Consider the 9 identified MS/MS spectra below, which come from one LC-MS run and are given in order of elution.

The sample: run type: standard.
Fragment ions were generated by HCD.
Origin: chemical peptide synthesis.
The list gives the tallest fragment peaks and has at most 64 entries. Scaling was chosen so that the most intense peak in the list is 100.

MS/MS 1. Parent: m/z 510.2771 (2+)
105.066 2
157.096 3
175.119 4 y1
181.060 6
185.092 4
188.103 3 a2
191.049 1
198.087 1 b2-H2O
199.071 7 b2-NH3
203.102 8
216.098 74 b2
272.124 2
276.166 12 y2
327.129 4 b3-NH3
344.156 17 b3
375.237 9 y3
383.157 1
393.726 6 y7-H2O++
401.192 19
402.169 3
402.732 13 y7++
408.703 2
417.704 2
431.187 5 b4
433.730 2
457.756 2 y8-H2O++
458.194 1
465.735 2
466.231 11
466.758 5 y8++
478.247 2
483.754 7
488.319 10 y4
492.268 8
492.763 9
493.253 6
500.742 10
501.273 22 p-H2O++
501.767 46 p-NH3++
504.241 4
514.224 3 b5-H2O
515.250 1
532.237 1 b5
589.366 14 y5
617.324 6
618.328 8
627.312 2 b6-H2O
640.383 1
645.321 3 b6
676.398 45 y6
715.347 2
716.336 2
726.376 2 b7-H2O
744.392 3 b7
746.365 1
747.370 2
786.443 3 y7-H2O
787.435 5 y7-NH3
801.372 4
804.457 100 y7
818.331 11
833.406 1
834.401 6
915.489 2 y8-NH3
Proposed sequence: SQQSTLVTR - very high, 99%
Modifications: none
Calculated monoisotopic mass: 1018.5407 Da
Precursor neutral mass: 1018.540 Da
Order not shown by the fragments: none
Likely co-fragmented peptide: SPSELEAER/2 at m/z 509.25, with b2 = 185.092; b3 = 272.124; y4 = 504.241; y5 = 617.324; y6 = 746.365

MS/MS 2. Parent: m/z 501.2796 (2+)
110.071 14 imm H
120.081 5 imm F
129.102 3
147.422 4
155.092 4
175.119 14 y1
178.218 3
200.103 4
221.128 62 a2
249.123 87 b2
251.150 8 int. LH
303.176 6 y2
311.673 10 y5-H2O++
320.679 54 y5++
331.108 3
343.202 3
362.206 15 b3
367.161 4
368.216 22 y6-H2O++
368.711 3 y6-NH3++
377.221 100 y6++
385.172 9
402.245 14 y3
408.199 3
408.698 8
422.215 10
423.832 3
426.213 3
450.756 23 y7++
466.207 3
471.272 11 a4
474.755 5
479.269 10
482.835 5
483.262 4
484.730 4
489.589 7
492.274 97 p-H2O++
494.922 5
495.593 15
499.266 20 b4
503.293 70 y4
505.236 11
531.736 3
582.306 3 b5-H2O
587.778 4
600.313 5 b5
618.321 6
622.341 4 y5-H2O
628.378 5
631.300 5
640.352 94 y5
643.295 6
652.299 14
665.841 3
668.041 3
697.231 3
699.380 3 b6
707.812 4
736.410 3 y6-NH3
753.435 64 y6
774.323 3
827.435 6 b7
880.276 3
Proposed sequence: TFLHTVQR - very high, 99%
Modifications: none
Calculated monoisotopic mass: 1000.5454 Da
Precursor neutral mass: 1000.545 Da
Order not shown by the fragments: none

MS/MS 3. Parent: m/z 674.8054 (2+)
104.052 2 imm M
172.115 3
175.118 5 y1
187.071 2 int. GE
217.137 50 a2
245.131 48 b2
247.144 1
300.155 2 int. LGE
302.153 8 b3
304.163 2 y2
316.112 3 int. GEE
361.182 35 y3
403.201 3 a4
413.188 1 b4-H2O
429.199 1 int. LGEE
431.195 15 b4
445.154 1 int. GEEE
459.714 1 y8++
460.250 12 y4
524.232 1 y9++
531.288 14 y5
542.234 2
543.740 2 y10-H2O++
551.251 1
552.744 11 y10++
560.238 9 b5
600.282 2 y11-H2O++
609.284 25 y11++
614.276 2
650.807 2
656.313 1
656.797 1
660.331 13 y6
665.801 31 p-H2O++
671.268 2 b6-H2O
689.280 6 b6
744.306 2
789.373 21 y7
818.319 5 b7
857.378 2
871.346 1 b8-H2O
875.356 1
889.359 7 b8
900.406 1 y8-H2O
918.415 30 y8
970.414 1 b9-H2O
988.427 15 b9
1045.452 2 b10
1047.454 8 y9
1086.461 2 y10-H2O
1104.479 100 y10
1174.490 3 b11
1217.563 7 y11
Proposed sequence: MLGEEEEAVGER - very high, 99%
Modifications: none
Calculated monoisotopic mass: 1347.5976 Da
Precursor neutral mass: 1347.596 Da
Order not shown by the fragments: none

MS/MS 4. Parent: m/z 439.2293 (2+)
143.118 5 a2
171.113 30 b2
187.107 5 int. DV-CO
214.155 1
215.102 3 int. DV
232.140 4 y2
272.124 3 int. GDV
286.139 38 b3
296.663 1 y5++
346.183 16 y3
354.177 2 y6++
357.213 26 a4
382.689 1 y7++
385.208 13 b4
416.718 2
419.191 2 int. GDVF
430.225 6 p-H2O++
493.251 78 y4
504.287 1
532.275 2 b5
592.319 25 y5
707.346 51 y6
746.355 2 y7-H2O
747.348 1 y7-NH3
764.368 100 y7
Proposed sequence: IGDVFNGR - very high, 99%
Modifications: none
Calculated monoisotopic mass: 876.4454 Da
Precursor neutral mass: 876.444 Da
Order not shown by the fragments: G7-R8

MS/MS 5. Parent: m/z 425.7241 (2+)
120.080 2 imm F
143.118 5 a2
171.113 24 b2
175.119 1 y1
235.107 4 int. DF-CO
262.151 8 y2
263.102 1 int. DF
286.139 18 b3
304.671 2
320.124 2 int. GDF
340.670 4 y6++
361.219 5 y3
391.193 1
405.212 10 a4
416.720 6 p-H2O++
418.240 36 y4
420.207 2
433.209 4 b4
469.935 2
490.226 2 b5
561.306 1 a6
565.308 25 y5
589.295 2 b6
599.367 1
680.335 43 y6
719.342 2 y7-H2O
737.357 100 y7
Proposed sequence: IGDFGVSR - very high, 99%
Modifications: none
Calculated monoisotopic mass: 849.4345 Da
Precursor neutral mass: 849.434 Da
Order not shown by the fragments: none

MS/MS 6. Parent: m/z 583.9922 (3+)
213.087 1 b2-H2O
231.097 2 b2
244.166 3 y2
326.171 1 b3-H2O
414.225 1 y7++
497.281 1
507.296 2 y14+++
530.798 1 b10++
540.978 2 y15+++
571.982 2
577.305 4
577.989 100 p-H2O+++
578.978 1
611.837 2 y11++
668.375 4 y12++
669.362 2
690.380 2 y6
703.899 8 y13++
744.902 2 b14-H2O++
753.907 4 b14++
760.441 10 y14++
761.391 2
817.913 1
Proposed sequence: ETIAIRPAAHAEFVPK - high, 90%
Modifications: none
Calculated monoisotopic mass: 1748.9574 Da
Precursor neutral mass: 1748.955 Da
Order not shown by the fragments: R6-A9, A11-V14, P15-K16

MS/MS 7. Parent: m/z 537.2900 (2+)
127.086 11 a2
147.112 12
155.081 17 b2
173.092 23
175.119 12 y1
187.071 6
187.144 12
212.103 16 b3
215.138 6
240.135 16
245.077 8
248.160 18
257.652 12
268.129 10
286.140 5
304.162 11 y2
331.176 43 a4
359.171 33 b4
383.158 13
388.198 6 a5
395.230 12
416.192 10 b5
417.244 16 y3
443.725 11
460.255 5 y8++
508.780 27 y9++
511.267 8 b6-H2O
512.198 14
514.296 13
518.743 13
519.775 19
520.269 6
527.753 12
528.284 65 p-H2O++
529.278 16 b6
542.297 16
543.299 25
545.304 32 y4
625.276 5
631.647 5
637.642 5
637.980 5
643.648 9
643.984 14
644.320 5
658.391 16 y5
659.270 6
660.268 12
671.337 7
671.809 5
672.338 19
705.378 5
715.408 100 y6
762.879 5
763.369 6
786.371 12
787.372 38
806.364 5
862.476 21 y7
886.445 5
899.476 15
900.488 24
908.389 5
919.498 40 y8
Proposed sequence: GPGFGLQLER - very high, 99%
Modifications: none
Calculated monoisotopic mass: 1072.5665 Da
Precursor neutral mass: 1072.565 Da
Order not shown by the fragments: none

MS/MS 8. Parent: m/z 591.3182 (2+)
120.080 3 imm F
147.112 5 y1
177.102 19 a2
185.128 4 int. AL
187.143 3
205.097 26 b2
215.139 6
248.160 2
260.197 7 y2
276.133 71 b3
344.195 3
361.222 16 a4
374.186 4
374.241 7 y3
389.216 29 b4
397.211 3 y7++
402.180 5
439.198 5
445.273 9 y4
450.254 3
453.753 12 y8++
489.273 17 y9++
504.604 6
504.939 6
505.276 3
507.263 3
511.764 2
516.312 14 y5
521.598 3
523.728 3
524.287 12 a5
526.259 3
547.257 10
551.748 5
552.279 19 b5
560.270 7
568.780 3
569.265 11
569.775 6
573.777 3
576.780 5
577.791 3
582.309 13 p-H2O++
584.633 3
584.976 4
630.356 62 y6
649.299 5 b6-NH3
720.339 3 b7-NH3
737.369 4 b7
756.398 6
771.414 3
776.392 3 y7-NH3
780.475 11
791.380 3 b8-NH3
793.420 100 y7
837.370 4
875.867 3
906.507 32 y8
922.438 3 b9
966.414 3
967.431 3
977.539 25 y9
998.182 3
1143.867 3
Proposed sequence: GFALYNAANLK - very high, 99%
Modifications: none
Calculated monoisotopic mass: 1180.6241 Da
Precursor neutral mass: 1180.622 Da
Order not shown by the fragments: G1-F2

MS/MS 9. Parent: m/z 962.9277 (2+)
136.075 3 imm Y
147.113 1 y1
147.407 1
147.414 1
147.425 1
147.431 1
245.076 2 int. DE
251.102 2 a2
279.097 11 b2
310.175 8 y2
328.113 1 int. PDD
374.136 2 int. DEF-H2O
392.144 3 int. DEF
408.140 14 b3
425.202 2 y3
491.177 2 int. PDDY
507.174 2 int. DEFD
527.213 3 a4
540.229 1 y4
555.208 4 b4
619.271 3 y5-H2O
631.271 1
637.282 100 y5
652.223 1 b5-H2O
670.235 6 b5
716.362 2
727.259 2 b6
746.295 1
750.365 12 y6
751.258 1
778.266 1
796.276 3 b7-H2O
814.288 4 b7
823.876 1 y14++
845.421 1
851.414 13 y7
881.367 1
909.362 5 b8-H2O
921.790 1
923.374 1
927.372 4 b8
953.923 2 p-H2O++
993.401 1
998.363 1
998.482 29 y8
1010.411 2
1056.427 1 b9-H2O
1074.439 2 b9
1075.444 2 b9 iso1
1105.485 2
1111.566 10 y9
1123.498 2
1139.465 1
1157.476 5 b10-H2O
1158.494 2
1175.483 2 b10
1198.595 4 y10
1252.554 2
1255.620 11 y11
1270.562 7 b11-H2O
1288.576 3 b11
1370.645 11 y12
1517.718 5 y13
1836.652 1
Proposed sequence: YDEFDGSIFTIPDDYK - very high, 99%
Modifications: none
Calculated monoisotopic mass: 1923.8414 Da
Precursor neutral mass: 1923.841 Da
Order not shown by the fragments: Y1-D2